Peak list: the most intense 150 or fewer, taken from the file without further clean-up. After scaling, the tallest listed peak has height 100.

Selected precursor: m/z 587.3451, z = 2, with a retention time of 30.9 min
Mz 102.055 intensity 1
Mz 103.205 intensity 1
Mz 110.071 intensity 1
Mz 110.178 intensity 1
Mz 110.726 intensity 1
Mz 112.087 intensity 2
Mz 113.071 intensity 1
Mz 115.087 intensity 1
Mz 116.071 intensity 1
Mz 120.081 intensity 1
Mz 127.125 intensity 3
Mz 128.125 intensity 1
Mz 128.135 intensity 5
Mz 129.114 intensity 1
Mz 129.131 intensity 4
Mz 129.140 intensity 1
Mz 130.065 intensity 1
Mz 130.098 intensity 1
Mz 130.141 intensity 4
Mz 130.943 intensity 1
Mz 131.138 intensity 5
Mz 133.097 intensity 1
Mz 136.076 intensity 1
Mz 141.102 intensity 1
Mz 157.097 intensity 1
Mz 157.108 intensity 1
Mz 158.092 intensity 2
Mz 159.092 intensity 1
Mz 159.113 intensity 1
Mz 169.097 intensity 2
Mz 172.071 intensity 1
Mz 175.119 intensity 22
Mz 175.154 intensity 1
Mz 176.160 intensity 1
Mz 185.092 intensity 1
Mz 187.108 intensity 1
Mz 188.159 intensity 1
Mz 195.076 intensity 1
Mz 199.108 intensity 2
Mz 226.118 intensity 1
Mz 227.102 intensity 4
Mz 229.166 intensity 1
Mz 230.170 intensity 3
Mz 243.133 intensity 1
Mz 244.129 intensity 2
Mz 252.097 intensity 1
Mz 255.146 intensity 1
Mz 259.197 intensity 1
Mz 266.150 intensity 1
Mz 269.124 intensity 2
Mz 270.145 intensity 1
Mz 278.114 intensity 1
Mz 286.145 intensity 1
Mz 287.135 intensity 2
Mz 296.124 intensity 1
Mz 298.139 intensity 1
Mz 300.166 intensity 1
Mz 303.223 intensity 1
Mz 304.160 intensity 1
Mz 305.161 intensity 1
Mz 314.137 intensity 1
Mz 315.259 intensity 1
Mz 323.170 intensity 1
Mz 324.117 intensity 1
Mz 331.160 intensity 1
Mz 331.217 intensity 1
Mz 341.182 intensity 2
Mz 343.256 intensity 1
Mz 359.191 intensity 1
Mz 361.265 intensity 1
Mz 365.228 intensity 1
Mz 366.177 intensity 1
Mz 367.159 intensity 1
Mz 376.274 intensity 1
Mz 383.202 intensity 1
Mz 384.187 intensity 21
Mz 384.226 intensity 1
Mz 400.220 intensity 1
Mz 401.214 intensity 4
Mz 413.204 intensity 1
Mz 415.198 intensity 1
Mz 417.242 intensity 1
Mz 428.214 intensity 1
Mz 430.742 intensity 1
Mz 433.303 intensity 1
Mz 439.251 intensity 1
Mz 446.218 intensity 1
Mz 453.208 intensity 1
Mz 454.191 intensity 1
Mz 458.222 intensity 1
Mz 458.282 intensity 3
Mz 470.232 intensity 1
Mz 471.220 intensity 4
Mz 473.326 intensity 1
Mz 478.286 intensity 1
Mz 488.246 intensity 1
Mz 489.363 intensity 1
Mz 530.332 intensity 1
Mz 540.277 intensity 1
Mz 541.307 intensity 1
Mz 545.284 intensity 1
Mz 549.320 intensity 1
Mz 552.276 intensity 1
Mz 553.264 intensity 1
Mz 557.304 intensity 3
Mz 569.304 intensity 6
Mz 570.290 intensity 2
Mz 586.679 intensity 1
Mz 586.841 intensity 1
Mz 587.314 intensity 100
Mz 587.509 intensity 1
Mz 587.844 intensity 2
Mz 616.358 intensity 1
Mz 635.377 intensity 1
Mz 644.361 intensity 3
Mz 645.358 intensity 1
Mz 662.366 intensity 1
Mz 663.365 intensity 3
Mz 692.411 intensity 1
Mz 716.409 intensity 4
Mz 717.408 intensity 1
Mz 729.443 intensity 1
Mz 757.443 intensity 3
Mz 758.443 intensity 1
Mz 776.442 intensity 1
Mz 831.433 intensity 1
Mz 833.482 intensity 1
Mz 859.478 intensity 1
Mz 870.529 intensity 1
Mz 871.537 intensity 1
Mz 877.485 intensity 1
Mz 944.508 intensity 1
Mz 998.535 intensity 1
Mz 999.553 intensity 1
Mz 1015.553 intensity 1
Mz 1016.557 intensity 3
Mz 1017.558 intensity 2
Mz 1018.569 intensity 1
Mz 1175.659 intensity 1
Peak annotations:
175.119 → y1 +R
304.160 → y2 +E
417.242 → y3 +I
530.332 → y4 +L
716.409 → y5 +W
831.433 → y6 +D
343.256 → b1 +(tmt)-L
458.282 → b2 +D
644.361 → b3 +W
757.443 → b4 +L
870.529 → b5 +I
157.108 → y1-H2O
158.092 → y1-NH3
287.135 → y2-NH3
400.220 → y3-NH3
315.259 → a1
616.358 → a3
415.198 → int(DWL)
102.055 → imm(E)
112.087 → imm(R-NH3)
129.114 → imm(R)
159.092 → imm(W)
230.170 → tag ion
127.125 → tag reporter
128.125 → tag reporter
128.135 → tag reporter
129.131 → tag reporter
129.140 → tag reporter
130.141 → tag reporter
131.138 → tag reporter
305.161 → y2 isotope
645.358 → b3 isotope
717.408 → y5 isotope
758.443 → b4 isotope
871.537 → b5 isotope
Interpretation: (tmt)-LDWLIER (confidence 0.99)
Monoisotopic mass: 1172.6756 Da; Share of listed intensity explained: 27%; Bonds covered: 6 of 6; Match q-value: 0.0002; From protein: SH3KBP1 binding protein 1 (A0A8V0Y0A2); Location: 154-160

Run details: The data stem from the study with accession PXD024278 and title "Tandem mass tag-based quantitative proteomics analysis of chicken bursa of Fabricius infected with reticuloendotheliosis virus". organism=Gallus gallus. Sample conditions: strain: specific-pathogen-free chicken; material: bursa of Fabricius; fraction: 5. Enzymatic digestion was performed using trypsin. MS/MS on Q Exactive Plus, fragmentation by HCD.